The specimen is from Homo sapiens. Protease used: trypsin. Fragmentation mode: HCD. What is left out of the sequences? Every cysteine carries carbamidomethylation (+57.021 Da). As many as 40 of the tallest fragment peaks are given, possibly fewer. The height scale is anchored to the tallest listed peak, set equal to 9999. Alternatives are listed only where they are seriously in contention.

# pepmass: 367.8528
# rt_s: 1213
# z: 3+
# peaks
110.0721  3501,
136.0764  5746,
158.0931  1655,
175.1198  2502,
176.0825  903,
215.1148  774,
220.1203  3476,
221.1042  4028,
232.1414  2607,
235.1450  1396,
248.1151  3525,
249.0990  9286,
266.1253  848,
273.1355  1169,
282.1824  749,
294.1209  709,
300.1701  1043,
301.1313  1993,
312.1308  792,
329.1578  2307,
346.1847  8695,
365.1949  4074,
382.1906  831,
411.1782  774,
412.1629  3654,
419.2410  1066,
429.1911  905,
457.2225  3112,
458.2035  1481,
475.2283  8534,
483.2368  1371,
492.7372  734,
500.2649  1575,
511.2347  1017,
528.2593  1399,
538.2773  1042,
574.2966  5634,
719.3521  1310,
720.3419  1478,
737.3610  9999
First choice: VQHYVENGR [99%]
Mods: none; Chemical formula: C47H72N16O15; Monoisotopic mass: 1100.5363 Da; Precursor mass error: +0.2 ppm; Intensity explained: 66%; Backbone bonds with an ion: 6 of 8; Organism: Homo sapiens
Assignments: 737.3610 [y6], 346.1847 [y3], 475.2283 [y4], 136.0764 [imm Y], 574.2966 [y5], 365.1949 [b3], 110.0721 [imm H], 457.2225 [y4-H2O], 232.1414 [y2], 175.1198 [y1], 329.1578 [y3-NH3], 301.1313 [HY internal], 158.0931 [y1-NH3], 500.2649 [a4], 458.2035 [y4-NH3], 528.2593 [b4], 719.3521 [y6-H2O], 273.1355 [HY-CO internal], 511.2347 [b4-NH3], 429.1911 [QHY internal], 266.1253 [QH internal], 215.1148 [y2-NH3], 492.7372 [y8-H2O(2+)]